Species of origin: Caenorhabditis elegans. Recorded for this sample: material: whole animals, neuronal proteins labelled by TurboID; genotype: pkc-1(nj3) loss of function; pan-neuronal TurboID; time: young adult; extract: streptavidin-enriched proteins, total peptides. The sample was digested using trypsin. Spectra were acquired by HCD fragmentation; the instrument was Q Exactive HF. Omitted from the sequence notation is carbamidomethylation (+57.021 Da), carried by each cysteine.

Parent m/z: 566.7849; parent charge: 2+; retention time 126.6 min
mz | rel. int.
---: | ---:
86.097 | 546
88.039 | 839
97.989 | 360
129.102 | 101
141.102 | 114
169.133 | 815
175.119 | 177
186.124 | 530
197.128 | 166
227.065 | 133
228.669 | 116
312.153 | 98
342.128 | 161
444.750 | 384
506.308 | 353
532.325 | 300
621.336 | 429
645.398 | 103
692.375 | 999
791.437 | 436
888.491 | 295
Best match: [+42.0106]-SDPVADFLAR [very high]
Mods: acetylation on the N-terminus | Chemical formula: C50H77N13O17 | Intensity explained: 78% | Cleavages seen: 6 of 9 | Source protein: Clathrin light chain (clic-1, P90961) | Protein positions: 2-11 | Observed mass: 1131.555 Da
Identified fragments:
immonium L/I 86.097
immonium D 88.039
int. PV-CO 169.133
y1 175.119
int. PV 197.128
b2-H2O 227.065
int. DPV 312.153
b3 342.128
y8^2+ 444.750
y4 506.308
y5 621.336
y6 692.375
y7 791.437
y8 888.491